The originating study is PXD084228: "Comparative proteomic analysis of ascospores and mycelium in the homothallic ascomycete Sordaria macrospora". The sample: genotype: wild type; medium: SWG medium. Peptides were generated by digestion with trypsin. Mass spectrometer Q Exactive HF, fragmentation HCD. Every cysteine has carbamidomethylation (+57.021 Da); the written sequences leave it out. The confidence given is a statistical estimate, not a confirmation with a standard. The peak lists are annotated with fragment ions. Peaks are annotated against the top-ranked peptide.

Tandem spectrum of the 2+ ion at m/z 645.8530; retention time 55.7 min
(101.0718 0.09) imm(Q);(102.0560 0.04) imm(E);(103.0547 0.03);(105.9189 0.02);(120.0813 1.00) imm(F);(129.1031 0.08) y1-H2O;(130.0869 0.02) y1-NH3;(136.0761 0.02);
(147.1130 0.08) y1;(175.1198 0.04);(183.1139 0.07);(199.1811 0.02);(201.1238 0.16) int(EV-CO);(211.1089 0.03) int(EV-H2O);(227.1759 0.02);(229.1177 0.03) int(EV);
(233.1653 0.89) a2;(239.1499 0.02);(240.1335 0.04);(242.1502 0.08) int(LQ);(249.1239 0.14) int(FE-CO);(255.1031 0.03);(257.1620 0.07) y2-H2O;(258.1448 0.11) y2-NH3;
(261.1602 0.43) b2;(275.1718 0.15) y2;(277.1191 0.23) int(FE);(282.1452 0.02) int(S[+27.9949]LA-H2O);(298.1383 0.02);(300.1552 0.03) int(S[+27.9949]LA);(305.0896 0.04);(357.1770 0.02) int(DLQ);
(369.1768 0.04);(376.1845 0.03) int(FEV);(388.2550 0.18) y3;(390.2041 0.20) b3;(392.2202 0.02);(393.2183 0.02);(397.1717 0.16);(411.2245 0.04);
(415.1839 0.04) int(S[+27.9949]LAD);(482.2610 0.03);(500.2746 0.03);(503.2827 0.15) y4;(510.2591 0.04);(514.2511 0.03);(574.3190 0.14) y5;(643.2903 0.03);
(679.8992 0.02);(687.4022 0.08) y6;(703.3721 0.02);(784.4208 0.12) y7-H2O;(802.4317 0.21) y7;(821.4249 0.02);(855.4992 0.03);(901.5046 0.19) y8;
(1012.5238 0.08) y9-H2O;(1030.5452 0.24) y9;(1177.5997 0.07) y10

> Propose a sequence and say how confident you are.
IFEVS[+27.9949]LADLQK
Probability: 90%

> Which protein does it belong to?
Small ribosomal subunit protein eS1 (RPS1, A0A8S8ZXF1), residues 65 to 75.